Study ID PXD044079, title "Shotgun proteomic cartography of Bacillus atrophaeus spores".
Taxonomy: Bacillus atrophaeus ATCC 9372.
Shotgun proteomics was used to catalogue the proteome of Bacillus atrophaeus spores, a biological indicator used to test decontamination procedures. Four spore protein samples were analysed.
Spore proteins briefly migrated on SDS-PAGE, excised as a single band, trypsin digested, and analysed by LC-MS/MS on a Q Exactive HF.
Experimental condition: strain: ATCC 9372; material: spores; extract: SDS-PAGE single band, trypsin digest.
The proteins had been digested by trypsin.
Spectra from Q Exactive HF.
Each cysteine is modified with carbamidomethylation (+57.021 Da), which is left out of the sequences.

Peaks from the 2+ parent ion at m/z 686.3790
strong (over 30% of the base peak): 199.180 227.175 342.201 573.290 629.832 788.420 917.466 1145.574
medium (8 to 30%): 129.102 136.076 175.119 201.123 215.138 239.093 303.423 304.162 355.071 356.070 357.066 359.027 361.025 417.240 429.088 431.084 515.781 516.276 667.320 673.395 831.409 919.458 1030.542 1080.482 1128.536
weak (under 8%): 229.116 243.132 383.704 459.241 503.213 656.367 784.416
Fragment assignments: 175.119 (y1); 304.162 (y2); 417.240 (y3); 673.395 (y5); 788.420 (y6); 917.466 (y7); 459.241 (y7++); 1030.542 (y8); 515.781 (y8++); 1145.574 (y9); 573.290 (y9++); 629.832 (y10++); 227.175 (b2); 342.201 (b3); 656.367 (y5-NH3); 1128.536 (y9-NH3); 199.180 (a2); 201.123 (int(LD-CO)); 215.138 (int(LE-CO)); 229.116 (int(LD)); 243.132 (int(LE))
Peptide: LLDLEDQKIER
Match probability: 99%
PTMs: none
Chemical formula: C59H102N16O21
Calculated monoisotopic mass: 1370.7405 Da
Mass error: +2.1 ppm
Explained intensity: 73%
Backbone bonds with an ion: 9 of 10
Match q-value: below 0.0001
Organism: Bacillus atrophaeus
Stretches of unproven order: Q7-K8